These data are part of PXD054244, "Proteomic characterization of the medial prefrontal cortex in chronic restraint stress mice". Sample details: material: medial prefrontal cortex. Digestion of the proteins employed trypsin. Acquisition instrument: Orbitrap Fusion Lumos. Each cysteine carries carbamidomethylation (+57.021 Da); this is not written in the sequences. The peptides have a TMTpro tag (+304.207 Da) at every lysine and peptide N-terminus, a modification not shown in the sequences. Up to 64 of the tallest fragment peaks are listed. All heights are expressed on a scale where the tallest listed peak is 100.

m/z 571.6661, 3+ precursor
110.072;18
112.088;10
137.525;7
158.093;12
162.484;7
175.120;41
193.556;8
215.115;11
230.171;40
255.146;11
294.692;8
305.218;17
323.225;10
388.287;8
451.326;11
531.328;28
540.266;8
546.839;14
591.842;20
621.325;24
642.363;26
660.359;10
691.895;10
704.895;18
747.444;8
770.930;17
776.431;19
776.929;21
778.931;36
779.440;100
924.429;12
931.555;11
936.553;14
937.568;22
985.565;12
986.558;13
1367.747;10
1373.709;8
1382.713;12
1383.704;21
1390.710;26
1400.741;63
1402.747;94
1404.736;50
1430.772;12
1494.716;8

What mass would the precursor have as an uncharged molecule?
1711.976 Da, i.e. (m/z − 1.00728) × 3.

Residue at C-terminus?
Arginine, symbol R.

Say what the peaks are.
175.12 is y1; 531.33 is y5; 660.36 is y6; 546.84 is y7++; 621.33 is b3; 591.84 is b5++; 642.36 is b6++; 691.90 is b7++; 158.09 is y1-NH3; 215.12 is y2-NH3; 112.09 is immonium R-NH3; 305.22 is tag ion

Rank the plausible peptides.
SNDKETVVGR
Est. probability: 99%
Lower-ranked matches: none found

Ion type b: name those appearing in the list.
b3, b5, b6 and b7.

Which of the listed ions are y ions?
y1, y5, y6 and y7.